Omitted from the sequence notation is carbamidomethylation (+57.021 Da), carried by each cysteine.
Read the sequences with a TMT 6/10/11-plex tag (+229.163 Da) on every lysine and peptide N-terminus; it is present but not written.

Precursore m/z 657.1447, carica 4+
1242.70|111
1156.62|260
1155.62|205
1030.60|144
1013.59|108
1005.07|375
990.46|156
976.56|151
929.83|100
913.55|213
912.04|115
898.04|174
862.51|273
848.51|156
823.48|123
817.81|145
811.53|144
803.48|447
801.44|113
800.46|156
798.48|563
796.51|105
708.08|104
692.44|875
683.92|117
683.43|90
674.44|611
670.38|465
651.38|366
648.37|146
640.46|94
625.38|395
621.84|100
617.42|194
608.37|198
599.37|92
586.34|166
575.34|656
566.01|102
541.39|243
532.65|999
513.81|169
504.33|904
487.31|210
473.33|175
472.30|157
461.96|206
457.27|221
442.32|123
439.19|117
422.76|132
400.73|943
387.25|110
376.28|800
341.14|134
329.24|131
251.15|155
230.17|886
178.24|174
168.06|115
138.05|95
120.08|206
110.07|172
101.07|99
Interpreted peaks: b10(3+) 532.65, b5(2+) 400.73, y2 504.33, tag ion 230.17, b8(2+) 692.44, y1 376.28, b11(3+) 575.34, y4 674.44, b10(2+) 798.48, b14(3+) 670.38, y5 803.48, b14(2+) 1005.07, b13(3+) 651.38, b11(2+) 862.51, b6(2+) 457.27, y2-NH3 487.31, b8(3+) 461.96, b12(3+) 608.37, y3 617.42, b7(2+) 513.81, y11-NH3(2+) 848.51, b2(2+) 251.15, b13(2+) 976.56, y7 1030.60, internal PDQ 341.14, b8-NH3(2+) 683.92, b12(2+) 912.04, y9 1242.70, y7-NH3 1013.59, b15(3+) 708.08, y9(2+) 621.84, immonium Q 101.07, b8-H2O(2+) 683.43
Peptide matches:
* RDAIDLIKPDQVEGIQK (prob. 0.99)
Modifications: only the fixed ones | Molecular formula: C108[13C]12H204N27[15N]3O34 | Precursor error: +1.0 ppm | Bonds covered: 12 of 16 | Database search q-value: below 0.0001 | Protein's organism: Felis catus | Order not shown by the fragments: R1-D2, A3-D5, P9-D10

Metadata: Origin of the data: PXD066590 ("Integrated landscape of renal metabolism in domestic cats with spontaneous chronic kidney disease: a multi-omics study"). Biological source: Felis catus. Sample details: material: kidney cortex. Peptides were generated by digestion with trypsin. Run on Orbitrap Fusion Lumos.